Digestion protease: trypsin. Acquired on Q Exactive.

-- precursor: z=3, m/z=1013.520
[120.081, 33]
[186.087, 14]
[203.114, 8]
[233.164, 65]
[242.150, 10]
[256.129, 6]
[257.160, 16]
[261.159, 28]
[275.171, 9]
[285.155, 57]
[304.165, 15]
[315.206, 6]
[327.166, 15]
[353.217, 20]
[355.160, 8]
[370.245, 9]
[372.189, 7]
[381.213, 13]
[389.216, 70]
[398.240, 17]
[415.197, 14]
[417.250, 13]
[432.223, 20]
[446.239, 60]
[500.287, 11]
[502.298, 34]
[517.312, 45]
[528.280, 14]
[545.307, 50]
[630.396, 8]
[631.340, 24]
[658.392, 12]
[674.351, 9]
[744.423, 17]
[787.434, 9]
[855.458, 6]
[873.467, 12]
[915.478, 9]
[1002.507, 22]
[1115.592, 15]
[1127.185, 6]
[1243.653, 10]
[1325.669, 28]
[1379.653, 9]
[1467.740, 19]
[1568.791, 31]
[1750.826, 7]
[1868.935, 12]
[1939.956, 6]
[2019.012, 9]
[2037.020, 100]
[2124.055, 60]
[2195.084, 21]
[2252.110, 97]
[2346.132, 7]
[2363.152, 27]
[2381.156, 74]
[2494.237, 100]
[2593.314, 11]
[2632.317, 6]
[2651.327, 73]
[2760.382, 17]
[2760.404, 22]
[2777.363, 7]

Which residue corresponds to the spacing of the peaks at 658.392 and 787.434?
With a residue mass of 129.043, glutamate (E) matches the gap of 129.042.

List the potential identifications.
* FIQGVIEGASPASNVTSHQLEELELNQK [0.99]

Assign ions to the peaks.
275.171 is y2 | 502.298 is y4 | 631.340 is y5 | 744.423 is y6 | 873.467 is y7 | 1115.592 is y9 | 1243.653 is y10 | 1467.740 is y12 | 1568.791 is y13 | 1868.935 is y16 | 1939.956 is y17 | 2124.055 is y19 | 2195.084 is y20 | 2252.110 is y21 | 2381.156 is y22 | 2494.237 is y23 | 2593.314 is y24 | 261.159 is b2 | 389.216 is b3 | 446.239 is b4 | 545.307 is b5 | 658.392 is b6 | 787.434 is b7 | 2037.020 is b20 | 1325.669 is b25^2 | 257.160 is y2-H2O | 855.458 is y7-H2O | 2363.152 is y22-H2O | 2760.382 is y26-H2O | 372.189 is b3-NH3 | 528.280 is b5-NH3 | 2019.012 is b20-H2O | 2632.317 is b25-H2O | 233.164 is a2 | 517.312 is a5 | 630.396 is a6 | 186.087 is internal QG | 242.150 is internal IQ | 256.129 is internal ASP | 285.155 is internal QGV | 327.166 is internal ASPA | 398.240 is internal IQGV | 120.081 is imm F

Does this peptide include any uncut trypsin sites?
The peptide contains none.

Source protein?
Acylphosphatase (acyP, Q99U83), residues 55 to 82.

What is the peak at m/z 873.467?
m/z 873.467: y7, the last 7 residues (ELELNQK), charge 1+.

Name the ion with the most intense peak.
m/z 2494.237 is assigned as y23, that is, the last 23 residues (IEGASPASNVTSHQLEELELNQK), charge 1+.